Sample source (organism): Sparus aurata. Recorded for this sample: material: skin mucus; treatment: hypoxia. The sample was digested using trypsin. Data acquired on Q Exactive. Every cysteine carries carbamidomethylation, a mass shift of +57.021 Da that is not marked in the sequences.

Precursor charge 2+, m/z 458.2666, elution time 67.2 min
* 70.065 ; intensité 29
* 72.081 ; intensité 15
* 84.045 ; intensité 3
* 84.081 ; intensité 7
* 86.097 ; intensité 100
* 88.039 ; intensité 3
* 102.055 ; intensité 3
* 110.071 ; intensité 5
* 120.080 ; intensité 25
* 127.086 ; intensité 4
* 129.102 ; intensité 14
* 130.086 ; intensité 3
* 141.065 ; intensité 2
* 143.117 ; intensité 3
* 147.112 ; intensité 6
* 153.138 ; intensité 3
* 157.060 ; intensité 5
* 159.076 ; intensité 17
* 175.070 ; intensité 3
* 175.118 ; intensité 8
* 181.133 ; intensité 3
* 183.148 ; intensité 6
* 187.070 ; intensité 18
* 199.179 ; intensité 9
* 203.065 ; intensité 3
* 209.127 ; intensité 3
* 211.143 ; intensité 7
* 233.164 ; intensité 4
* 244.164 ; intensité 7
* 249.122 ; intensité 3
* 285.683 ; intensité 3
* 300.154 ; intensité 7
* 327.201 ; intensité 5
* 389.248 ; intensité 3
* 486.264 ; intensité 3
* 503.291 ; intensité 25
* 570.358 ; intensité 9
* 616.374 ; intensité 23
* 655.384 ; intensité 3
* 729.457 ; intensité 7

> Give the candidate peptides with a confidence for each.
DALINTLR
Estimated probability: 99%

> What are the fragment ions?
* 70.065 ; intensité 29 [n/a]
* 72.081 ; intensité 15 [n/a]
* 84.045 ; intensité 3 [n/a]
* 84.081 ; intensité 7 [n/a]
* 86.097 ; intensité 100 [L/I immonium]
* 88.039 ; intensité 3 [a1]
* 102.055 ; intensité 3 [n/a]
* 110.071 ; intensité 5 [n/a]
* 120.080 ; intensité 25 [n/a]
* 127.086 ; intensité 4 [n/a]
* 129.102 ; intensité 14 [n/a]
* 130.086 ; intensité 3 [n/a]
* 141.065 ; intensité 2 [n/a]
* 143.117 ; intensité 3 [n/a]
* 147.112 ; intensité 6 [n/a]
* 153.138 ; intensité 3 [n/a]
* 157.060 ; intensité 5 [n/a]
* 159.076 ; intensité 17 [a2]
* 175.070 ; intensité 3 [n/a]
* 175.118 ; intensité 8 [y1]
* 181.133 ; intensité 3 [n/a]
* 183.148 ; intensité 6 [n/a]
* 187.070 ; intensité 18 [b2]
* 199.179 ; intensité 9 [n/a]
* 203.065 ; intensité 3 [n/a]
* 209.127 ; intensité 3 [n/a]
* 211.143 ; intensité 7 [n/a]
* 233.164 ; intensité 4 [n/a]
* 244.164 ; intensité 7 [n/a]
* 249.122 ; intensité 3 [n/a]
* 285.683 ; intensité 3 [n/a]
* 300.154 ; intensité 7 [b3]
* 327.201 ; intensité 5 [n/a]
* 389.248 ; intensité 3 [y3]
* 486.264 ; intensité 3 [y4-NH3]
* 503.291 ; intensité 25 [y4]
* 570.358 ; intensité 9 [n/a]
* 616.374 ; intensité 23 [y5]
* 655.384 ; intensité 3 [n/a]
* 729.457 ; intensité 7 [y6]

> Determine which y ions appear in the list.
y1, y3, y4, y5 and y6.